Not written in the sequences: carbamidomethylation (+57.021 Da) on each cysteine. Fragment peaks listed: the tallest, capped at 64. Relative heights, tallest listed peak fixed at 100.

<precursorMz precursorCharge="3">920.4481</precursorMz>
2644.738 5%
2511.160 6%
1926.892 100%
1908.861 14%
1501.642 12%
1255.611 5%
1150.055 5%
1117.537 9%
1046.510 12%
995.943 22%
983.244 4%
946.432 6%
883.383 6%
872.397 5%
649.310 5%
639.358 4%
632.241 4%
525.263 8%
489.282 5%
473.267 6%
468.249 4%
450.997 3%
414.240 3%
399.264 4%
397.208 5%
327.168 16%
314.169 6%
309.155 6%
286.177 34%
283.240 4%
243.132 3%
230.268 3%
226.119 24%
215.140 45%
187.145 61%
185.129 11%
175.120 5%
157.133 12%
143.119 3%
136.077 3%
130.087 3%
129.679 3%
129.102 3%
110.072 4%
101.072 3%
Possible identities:
- TIALEAGIPQTVCSHATNM(ox)VCGSGLR, probability 0.90
Modified residues: oxidation on M19
Calculated mass: 2758.3201 Da
Cleavages seen: 8 of 25
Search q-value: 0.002
Precursor neutral mass: 2758.322 Da
Interpreted peaks: 101.072 is imm. Q; 110.072 is imm. H; 175.120 is y1; 187.145 is a2; 215.140 is b2; 286.177 is b3; 309.155 is internal PQT-H2O; 314.169 is internal ALE; 327.168 is internal PQT; 399.264 is b4; 414.240 is y4-H2O; 489.282 is y5; 649.310 is y6; 883.383 is y16^2; 995.943 is y18^2; 1046.510 is y10-CH4SO; 1926.892 is y18-CH4SO

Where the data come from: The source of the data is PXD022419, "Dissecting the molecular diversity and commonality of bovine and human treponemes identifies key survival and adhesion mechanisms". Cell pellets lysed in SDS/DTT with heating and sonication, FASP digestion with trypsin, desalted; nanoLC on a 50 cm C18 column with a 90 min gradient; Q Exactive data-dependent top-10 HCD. Recorded for this sample: material: cell pellet. The proteins were cleaved with trypsin. Tandem mass spectra were obtained on Q Exactive.